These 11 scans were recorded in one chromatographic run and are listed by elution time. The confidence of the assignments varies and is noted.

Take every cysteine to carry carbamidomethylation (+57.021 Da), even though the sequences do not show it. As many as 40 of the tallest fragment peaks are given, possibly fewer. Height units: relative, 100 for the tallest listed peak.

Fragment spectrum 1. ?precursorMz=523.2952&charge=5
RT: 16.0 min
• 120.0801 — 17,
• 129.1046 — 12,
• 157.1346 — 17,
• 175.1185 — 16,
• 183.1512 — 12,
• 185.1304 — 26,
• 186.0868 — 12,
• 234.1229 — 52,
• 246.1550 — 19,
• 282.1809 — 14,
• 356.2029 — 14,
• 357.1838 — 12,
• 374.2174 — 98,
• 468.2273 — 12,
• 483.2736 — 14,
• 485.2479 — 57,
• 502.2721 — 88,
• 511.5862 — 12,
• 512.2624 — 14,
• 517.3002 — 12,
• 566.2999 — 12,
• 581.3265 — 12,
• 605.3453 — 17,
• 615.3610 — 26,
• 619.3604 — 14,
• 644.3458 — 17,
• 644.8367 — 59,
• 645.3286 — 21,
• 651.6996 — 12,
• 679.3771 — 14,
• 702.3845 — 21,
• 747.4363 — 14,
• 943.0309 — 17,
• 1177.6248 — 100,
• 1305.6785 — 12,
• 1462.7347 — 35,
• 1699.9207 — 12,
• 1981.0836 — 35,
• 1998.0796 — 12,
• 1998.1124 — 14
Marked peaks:
| m/z | ion |
|---|---|
| 175.12 | y1+ +R |
| 246.16 | y2+ +A |
| 374.22 | y3+ +Q |
| 502.27 | y4+ +Q |
| 615.36 | y5+ +L |
| 605.35 | y11++ |
| 185.13 | b2+ +LA |
| 702.38 | b12++ |
| 581.33 | b15+++ +KPI |
| 1998.08 | b18+ +AAN |
| 356.20 | y3-H2O+ |
| 357.18 | y3-NH3+ |
| 485.25 | y4-NH3+ |
| 1981.08 | b18-NH3+ |
| 157.13 | a2+ |
| 186.09 | AN internal |
| 282.18 | PIA internal |
Peptide candidates:
- LAVQHNKPICLEKPIAANLQQAR (strong)
Modifications: only the fixed ones
Formula: C114H194N36O32S
Bond coverage: 8 of 22

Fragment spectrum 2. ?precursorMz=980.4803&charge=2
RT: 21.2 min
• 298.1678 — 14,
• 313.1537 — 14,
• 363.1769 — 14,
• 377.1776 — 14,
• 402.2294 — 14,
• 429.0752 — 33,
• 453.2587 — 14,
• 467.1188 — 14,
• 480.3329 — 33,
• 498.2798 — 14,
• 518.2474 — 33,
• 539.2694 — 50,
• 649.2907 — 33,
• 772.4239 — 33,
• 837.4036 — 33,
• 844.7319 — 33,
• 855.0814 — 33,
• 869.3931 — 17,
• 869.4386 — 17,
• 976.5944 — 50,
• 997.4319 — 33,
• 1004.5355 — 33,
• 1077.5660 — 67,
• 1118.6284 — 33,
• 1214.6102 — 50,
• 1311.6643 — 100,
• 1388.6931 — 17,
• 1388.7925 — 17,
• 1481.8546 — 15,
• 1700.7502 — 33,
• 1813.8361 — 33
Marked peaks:
| m/z | ion |
|---|---|
| 1214.61 | y11+ |
| 1311.66 | y12+ +P |
| 518.25 | b5+ |
| 649.29 | b6+ +M |
| 997.43 | b10+ |
| 1700.75 | b16+ |
| 1813.84 | b17+ +I |
Peptide candidates:
- YGPSLMPGGHPDAWPHIK (weak)

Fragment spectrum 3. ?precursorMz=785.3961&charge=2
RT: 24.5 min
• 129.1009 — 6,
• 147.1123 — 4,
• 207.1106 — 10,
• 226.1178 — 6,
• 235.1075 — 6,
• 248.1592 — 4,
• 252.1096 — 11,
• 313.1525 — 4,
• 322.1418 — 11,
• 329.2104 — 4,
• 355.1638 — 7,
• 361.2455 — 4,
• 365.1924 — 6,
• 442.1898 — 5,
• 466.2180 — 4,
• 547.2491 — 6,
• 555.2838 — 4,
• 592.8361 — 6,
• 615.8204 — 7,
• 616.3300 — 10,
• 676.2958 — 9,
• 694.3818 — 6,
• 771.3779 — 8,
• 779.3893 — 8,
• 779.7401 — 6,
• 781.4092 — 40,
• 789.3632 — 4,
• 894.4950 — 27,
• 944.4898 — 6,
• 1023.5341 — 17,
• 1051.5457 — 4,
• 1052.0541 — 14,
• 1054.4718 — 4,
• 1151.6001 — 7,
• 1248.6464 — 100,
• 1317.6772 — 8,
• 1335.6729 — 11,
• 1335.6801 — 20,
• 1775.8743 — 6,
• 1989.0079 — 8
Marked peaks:
| m/z | ion |
|---|---|
| 147.11 | y1+ +K |
| 248.16 | y2+ +T |
| 361.25 | y3+ +L |
| 694.38 | y6+ +SM[Oxidation]V |
| 781.41 | y7+ +S |
| 894.50 | y8+ +I |
| 1023.53 | y9+ +E |
| 1151.60 | y10+ +Q |
| 1248.65 | y11+ +P |
| 1335.68 | y12+ +S |
| 235.11 | b2+ +SF |
| 322.14 | b3+ +S |
| 547.25 | b5+ +PQ |
| 676.30 | b6+ +E |
| 789.36 | b7+ +I |
| 129.10 | y1-H2O+ |
| 615.82 | y11-H2O++ |
| 1317.68 | y12-H2O+ |
| 771.38 | b7-H2O+ |
| 207.11 | a2+ |
| 226.12 | PQ internal |
| 313.15 | SPQ internal |
| 442.19 | SPQE internal |
Peptide candidates:
- SFSPQEISSM[Oxidation]VLTK (very strong)
Modifications: oxidation on M10
Formula: C68H112N16O24S
Bond coverage: 10 of 13

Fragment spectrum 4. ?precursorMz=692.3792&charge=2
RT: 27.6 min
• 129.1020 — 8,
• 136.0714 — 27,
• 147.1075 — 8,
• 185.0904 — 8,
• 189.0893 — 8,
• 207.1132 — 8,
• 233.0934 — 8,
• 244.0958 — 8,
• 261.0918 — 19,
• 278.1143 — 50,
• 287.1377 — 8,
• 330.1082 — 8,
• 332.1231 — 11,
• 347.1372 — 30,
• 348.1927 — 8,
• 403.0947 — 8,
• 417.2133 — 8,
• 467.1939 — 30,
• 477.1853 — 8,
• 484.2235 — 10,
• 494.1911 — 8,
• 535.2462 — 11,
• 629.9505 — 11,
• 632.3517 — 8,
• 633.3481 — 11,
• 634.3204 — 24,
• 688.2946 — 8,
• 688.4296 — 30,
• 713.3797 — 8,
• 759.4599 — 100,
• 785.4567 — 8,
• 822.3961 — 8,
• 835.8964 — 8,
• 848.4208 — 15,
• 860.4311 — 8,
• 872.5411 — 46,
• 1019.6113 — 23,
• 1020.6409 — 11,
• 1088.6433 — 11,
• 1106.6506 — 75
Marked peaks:
| m/z | ion |
|---|---|
| 688.43 | y6+ |
| 759.46 | y7+ +A |
| 872.54 | y8+ +I |
| 1019.61 | y9+ +F |
| 1106.65 | y10+ +S |
| 278.11 | b2+ +YN |
| 129.10 | y1-H2O+ |
| 1088.64 | y10-H2O+ |
| 261.09 | b2-NH3+ |
| 347.14 | b3-H2O+ |
| 348.19 | SFI internal |
Peptide candidates:
- YNSFIASEVLIK (strong)
Modifications: none
Formula: C65H102N14O19
Bond coverage: 5 of 11

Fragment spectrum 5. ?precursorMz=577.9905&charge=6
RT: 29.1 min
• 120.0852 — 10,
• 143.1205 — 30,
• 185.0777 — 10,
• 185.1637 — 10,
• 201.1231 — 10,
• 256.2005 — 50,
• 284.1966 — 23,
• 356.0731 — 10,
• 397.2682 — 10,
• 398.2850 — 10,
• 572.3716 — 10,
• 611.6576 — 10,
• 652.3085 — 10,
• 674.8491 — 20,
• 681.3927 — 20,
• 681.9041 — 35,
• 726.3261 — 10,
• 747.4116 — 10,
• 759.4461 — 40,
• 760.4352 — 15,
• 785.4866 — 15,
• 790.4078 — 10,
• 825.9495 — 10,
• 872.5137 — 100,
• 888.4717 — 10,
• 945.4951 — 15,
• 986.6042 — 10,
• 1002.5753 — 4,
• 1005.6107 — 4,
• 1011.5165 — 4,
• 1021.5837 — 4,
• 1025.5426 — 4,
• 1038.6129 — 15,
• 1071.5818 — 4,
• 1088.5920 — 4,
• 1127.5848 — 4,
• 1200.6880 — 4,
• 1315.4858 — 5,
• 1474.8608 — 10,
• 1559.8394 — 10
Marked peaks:
| m/z | ion |
|---|---|
| 572.37 | y5+ |
| 681.39 | y12++ |
| 1474.86 | y13+ +L |
| 888.47 | b16++ |
| 611.66 | b17+++ +G |
| 945.50 | b18++ +G |
Peptide candidates:
- NDEELNKLLGHVTIAQGGVLPNIHQSLLPSKK (weak)

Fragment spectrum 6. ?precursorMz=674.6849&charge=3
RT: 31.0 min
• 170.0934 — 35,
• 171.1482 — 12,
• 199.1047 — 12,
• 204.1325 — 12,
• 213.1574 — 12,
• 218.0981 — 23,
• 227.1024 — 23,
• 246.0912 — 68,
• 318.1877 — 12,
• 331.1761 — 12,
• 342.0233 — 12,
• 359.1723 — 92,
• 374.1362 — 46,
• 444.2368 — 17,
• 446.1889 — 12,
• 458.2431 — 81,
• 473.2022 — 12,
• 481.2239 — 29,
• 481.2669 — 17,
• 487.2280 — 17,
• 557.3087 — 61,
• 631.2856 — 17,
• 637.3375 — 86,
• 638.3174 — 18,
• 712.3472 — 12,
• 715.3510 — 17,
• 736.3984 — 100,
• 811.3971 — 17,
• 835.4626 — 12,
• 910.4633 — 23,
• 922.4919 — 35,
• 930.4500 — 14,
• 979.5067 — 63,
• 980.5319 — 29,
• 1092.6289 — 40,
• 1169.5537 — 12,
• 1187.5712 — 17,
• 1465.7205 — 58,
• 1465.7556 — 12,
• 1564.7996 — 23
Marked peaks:
| m/z | ion |
|---|---|
| 204.13 | y2+ +GK |
| 637.34 | y6+ |
| 736.40 | y7+ +V |
| 835.46 | y8+ +V |
| 922.49 | y9+ +S |
| 979.51 | y10+ +G |
| 1465.72 | y14+ |
| 1564.80 | y15+ +V |
| 246.09 | b2+ +NM |
| 359.17 | b3+ +I |
| 458.24 | b4+ +V |
| 557.31 | b5+ +V |
| 930.45 | b8+ +PEM[Oxidation] |
| 1187.57 | b11+ +IGS |
| 481.27 | y10-H2O++ |
| 1169.55 | b11-H2O+ |
| 218.10 | a2+ |
| 331.18 | a3+ |
| 199.10 | PE-CO internal |
| 213.16 | IV internal |
| 227.10 | PE internal |
| 374.14 | PEM[Oxidation] internal |
| 473.20 | VPEM[Oxidation] internal |
Peptide candidates:
- NMIVVPEM[Oxidation]IGSVVGVYNGK (very strong)
Modifications: oxidation on M8
Formula: C89H148N22O27S2
Bond coverage: 11 of 18

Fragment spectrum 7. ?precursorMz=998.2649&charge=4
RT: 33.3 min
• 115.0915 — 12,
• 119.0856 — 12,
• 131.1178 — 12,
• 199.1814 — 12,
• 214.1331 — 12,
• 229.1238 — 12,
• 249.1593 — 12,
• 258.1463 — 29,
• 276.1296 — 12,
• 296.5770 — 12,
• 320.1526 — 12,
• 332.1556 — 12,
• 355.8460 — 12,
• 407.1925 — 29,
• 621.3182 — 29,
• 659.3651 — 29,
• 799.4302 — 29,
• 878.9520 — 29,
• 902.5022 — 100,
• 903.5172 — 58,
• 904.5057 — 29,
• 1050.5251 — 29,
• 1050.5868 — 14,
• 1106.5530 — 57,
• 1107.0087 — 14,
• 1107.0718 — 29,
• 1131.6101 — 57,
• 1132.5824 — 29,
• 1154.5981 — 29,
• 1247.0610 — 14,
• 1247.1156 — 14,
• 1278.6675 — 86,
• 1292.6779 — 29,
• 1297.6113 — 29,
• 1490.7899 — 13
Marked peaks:
| m/z | ion |
|---|---|
| 407.19 | y3+ +MEK |
| 621.32 | y5+ +TL |
| 902.50 | y8+ +PAL |
| 1131.61 | y10+ +TQ |
| 1278.67 | y11+ +F |
| 878.95 | b15++ |
| 1106.55 | b20++ |
| 1292.68 | b24++ |
| 258.15 | y2-H2O+ |
| 1154.60 | b21-NH3++ |
Peptide candidates:
- IFKDIDHNTTSHTFVSPTGLLSATQFTQPALTLMEK (weak)

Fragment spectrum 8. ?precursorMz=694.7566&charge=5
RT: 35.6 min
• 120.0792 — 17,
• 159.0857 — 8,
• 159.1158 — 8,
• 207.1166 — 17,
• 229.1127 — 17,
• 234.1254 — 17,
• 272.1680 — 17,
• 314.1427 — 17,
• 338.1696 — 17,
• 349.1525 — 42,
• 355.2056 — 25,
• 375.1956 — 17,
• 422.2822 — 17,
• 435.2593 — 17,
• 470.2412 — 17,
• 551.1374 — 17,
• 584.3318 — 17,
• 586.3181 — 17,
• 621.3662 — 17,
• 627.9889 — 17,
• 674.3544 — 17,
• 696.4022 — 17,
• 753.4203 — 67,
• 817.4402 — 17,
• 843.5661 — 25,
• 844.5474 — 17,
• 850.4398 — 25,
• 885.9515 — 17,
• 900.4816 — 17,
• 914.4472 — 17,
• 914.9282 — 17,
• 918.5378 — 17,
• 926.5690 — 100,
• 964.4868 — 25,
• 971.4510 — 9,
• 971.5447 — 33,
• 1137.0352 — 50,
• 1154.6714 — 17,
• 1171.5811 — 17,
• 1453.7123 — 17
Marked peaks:
| m/z | ion |
|---|---|
| 355.21 | y3+ +HAK |
| 470.24 | y4+ +D |
| 696.40 | y6+ +LL |
| 753.42 | y7+ +G |
| 900.48 | y8+ +F |
| 971.54 | y9+ +A |
| 1453.71 | b14+ |
| 964.49 | b18++ |
| 586.32 | PLDFL internal |
| 120.08 | Imm-F |
Peptide candidates:
- IDAGM[Oxidation]RPGASRPLDFLDVAGGTGDIAFGLLDHAK (weak)

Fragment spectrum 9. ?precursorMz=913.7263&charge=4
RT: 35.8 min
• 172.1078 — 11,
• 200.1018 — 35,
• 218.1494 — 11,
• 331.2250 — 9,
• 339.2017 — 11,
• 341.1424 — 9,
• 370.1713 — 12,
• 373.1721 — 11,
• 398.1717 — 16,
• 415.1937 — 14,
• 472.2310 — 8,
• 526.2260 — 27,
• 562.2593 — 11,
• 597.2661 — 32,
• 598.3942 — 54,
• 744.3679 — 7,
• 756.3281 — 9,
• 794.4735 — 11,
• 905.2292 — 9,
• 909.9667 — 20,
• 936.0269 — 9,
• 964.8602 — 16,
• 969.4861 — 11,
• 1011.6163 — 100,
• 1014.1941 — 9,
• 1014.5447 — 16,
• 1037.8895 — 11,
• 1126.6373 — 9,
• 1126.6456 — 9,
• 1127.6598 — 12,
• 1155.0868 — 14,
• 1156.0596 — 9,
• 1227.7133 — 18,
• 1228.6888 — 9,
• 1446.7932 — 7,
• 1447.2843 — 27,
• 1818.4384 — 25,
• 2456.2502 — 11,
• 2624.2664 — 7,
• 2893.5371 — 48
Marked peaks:
| m/z | ion |
|---|---|
| 218.15 | y2+ +AK |
| 598.39 | y6+ |
| 1011.62 | y10+ |
| 1126.65 | y11+ +D |
| 200.10 | b2+ +QA |
| 415.19 | b5+ +TGG |
| 341.14 | b4-NH3+ |
| 398.17 | b5-NH3+ |
| 526.23 | b6-NH3+ |
| 597.27 | b7-NH3+ |
| 2624.27 | b25-NH3+ |
| 172.11 | a2+ |
| 339.20 | PQL internal |
| 373.17 | LSGD internal |
Peptide candidates:
- QATGGQAFPQLVFDHWAVLSGDVTDPTSKPGIIAK (weak)

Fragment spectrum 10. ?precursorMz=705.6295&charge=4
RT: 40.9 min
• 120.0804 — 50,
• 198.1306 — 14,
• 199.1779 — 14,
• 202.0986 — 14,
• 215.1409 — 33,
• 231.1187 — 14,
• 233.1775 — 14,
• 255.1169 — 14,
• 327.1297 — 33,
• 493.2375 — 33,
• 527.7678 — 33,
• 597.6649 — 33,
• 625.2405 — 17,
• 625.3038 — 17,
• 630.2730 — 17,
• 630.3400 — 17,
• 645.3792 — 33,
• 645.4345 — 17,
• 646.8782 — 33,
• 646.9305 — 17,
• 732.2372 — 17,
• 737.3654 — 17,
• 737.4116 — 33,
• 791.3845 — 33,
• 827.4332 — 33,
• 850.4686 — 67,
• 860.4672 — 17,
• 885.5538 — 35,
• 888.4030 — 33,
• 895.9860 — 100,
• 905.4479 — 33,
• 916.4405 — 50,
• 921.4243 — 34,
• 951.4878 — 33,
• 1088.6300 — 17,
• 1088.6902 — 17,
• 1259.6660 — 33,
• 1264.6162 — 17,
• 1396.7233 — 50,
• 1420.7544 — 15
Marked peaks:
| m/z | ion |
|---|---|
| 791.38 | y7+ |
| 905.45 | y8+ +N |
| 1259.67 | y11+ +ILQ |
| 630.34 | y11++ |
| 1396.72 | y12+ +H |
| 895.99 | y16++ |
| 597.66 | y16+++ |
| 916.44 | b8+ |
| 888.40 | y8-NH3+ |
| 215.14 | a2+ |
| 327.13 | PND internal |
Peptide candidates:
- ELYPNDLALPALIHILQNSSNDQIK (strong)
Modifications: none
Formula: C126H203N33O40
Bond coverage: 6 of 24

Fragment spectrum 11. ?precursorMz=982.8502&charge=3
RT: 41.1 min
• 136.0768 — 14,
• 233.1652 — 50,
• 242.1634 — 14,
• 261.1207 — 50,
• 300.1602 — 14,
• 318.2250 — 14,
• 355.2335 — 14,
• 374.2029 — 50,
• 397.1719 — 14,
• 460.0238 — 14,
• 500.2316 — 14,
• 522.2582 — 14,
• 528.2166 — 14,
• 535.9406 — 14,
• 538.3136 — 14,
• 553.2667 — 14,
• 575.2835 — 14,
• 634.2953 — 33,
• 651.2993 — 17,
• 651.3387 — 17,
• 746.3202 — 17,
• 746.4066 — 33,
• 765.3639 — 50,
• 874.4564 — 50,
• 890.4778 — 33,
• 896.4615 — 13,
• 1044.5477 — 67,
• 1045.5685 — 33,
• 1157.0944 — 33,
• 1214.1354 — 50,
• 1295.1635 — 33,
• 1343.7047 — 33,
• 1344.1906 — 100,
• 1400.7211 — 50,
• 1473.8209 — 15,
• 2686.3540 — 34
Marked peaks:
| m/z | ion |
|---|---|
| 746.41 | y6+ |
| 874.46 | y7+ +Q |
| 1044.55 | y9+ +GI |
| 1400.72 | y12+ +QDI |
| 1157.09 | y20++ |
| 1295.16 | y22++ +YL |
| 2686.35 | y23+ +P |
| 1343.70 | y23++ |
| 233.17 | a2+ |
| 374.20 | IPY internal |
| 136.08 | Imm-Y |
Peptide candidates:
- FIPYLYNGLQHSLQDIGIQSIEELR (strong)
Modifications: none
Formula: C135H208N34O40
Bond coverage: 7 of 24

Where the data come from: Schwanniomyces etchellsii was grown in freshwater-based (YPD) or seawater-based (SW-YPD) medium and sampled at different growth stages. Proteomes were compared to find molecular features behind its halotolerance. Digest: trypsin. Run on TripleTOF 6600+.